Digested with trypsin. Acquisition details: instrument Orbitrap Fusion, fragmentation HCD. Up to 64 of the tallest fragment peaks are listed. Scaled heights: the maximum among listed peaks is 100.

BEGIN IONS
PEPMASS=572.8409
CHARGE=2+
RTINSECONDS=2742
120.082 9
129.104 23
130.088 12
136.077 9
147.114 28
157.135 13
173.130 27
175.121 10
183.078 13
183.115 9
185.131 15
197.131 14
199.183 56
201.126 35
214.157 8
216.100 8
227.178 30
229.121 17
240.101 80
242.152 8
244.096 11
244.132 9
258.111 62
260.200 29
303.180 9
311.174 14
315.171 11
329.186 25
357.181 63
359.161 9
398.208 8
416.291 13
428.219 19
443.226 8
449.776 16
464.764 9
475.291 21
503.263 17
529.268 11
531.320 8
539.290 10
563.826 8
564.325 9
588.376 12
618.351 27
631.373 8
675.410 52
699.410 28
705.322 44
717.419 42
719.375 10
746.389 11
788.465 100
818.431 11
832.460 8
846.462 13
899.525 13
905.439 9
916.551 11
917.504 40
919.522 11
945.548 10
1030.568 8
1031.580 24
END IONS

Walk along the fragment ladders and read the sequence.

The neutral mass calculated from the precursor m/z 572.8409 and charge 2+ is 1143.667 Da.

y-ion ladder, read starting at the C-terminus, from H2O plus a proton (19.018):
y1 147.114: +128.096 = K
y2 260.200: +113.086 = L/I
y4 475.291: +215.091 = possibly N + T, or Q + S (order not shown)
y5 588.376: +113.085 = L/I
y6 675.410: +87.034 = S
y8 916.551: +241.141 = possibly L/I + Q (order not shown)
y9 1031.580: +115.029 = D
MH+ - last y ion: 113.09 = L/I

b fragments, read from the N-terminus, starting with one proton (1.007):
b2 229.121: +228.114 = possibly D + L/I, or E + V (order not shown)
b3 357.181: +128.060 = Q

Between the cleavages of b 357.181 and y 675.410, by the precursor mass: 113.09 = L/I

These steps get as far as LDQLSL[gap 215.091]LK, leaving the gaps open. Each L may be isoleucine.

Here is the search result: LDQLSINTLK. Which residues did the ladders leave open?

215.091: NT, 215.091 by calculation
The whole peptide comes to 1143.650 Da, against 1143.667 measured.

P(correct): 0.99
Peak identities: 129.104 [y1-H2O+] | 130.088 [y1-NH3+] | 147.114 [y1+] | 201.126 [a2+] | 229.121 [b2+] | 260.200 [y2+] | 315.171 [SIN internal] | 329.186 [a3+] | 357.181 [b3+] | 449.776 [y8-H2O++] | 475.291 [y4+] | 539.290 [b5-H2O+] | 563.826 [precursor-H2O++] | 564.325 [precursor-NH3++] | 588.376 [y5+] | 675.410 [y6+] | 899.525 [y8-NH3+] | 916.551 [y8+] | 1031.580 [y9+]